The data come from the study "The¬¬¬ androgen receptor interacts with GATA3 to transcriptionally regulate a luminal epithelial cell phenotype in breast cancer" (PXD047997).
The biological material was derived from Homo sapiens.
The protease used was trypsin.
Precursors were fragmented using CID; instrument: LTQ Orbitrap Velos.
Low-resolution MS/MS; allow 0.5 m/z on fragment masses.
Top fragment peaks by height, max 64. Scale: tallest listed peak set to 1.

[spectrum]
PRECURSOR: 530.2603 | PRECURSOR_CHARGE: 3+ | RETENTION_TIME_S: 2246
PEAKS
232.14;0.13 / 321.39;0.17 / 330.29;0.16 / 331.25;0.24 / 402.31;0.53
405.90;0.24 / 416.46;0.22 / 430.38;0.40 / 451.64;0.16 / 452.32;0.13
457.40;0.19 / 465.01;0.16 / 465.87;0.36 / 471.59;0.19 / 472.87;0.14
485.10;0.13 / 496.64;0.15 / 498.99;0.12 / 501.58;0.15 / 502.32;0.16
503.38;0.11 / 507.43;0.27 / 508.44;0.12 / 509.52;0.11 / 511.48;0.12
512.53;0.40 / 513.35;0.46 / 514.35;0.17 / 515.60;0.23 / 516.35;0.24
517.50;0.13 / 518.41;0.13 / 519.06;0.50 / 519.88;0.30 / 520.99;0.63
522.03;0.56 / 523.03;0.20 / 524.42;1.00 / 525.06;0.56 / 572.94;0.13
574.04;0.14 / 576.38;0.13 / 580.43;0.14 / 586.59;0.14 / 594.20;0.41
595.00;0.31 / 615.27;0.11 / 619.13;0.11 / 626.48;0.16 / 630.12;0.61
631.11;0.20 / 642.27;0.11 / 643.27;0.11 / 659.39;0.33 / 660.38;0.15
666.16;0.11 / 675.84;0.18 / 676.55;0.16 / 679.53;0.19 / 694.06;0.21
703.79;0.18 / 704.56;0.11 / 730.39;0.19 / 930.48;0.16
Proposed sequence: FYHQPWAQEAVGR (0.99)
Modifications: none; Formula: C74H101N21O19; Calculated monoisotopic mass: 1587.7583 Da; Mass error: +0.5 ppm; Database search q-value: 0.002; Protein's organism: Homo sapiens; Neutral mass: 1587.759 Da
Fragment ions: {"y2": 232.14, "y6^2": 330.29, "y3": 331.25, "y4": 402.31, "b6^2": 430.38, "b7^2": 465.87, "y9^2": 507.43, "b8-H2O^2": 520.99, "p-H2O^3": 524.42, "b4": 576.38, "b9^2": 594.20, "b10^2": 630.12, "y6": 659.39, "y6 iso1": 660.38, "b11^2": 679.53, "y7": 730.39, "b7": 930.48}